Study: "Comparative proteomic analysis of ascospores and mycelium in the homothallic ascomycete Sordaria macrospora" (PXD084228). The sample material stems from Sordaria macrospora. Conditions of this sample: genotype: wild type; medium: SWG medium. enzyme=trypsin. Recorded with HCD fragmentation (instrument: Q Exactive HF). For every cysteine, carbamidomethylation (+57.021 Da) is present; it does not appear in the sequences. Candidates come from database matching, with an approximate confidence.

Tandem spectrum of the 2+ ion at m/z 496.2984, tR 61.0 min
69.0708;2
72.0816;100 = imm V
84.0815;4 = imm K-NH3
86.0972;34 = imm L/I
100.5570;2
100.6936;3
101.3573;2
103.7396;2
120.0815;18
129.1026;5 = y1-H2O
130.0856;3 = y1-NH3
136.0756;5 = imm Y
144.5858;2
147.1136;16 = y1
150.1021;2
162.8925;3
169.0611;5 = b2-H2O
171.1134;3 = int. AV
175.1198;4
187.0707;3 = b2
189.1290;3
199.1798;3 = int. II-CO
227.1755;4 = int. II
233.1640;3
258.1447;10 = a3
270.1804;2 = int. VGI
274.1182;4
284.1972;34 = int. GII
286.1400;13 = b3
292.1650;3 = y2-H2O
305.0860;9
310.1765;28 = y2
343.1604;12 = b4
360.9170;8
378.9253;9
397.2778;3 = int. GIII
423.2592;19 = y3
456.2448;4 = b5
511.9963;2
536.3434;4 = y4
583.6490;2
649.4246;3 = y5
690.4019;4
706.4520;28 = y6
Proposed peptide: (fo)-SAVGIIIYK
Confidence: 0.90
Precursor error: +7.3 ppm | Cleavages seen: 7 of 8 | Observed mass: 990.582 Da | Order taken from the database: S1-A2